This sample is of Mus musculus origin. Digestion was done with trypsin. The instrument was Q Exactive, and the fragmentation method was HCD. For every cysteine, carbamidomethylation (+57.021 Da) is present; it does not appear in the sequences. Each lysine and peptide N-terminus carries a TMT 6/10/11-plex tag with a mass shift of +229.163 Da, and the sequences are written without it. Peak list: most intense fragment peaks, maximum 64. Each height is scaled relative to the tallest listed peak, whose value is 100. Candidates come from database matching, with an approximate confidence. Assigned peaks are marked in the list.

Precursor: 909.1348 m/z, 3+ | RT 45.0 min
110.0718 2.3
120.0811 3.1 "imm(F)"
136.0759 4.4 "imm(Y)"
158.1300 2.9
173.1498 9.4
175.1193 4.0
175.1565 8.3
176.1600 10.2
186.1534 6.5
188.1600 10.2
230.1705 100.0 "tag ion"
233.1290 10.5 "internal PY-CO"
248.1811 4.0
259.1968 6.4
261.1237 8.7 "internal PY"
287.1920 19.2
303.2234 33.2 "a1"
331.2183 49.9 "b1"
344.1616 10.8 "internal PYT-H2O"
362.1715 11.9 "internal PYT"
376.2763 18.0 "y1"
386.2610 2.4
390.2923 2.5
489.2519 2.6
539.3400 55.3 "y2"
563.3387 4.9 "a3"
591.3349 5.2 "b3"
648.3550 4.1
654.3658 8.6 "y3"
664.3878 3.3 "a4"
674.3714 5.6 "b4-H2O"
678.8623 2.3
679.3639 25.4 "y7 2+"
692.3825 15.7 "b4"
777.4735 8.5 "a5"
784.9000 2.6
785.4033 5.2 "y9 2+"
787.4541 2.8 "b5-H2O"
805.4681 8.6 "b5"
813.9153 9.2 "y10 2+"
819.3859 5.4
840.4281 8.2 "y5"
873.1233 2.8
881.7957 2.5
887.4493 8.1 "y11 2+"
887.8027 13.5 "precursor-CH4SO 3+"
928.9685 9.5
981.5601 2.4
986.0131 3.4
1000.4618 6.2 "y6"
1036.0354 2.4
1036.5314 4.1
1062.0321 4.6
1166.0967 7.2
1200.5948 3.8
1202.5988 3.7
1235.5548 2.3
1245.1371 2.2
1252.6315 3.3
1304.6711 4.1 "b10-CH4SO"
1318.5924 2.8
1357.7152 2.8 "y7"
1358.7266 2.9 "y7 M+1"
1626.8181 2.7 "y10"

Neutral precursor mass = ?
That works out to 2724.383 Da: (m/z − 1.00728) × 3.

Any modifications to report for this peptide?
Yes. What should be reported: oxidation on M6.

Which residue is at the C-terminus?
K (lysine).

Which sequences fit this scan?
{"TPYTIM[+15.9949]FGPDKCGEDYK": "firm, 99%"}

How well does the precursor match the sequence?
Taking 909.1322 as the calculated m/z, the error equals +2.9 ppm.

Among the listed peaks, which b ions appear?
b1, b3, b4 and b5.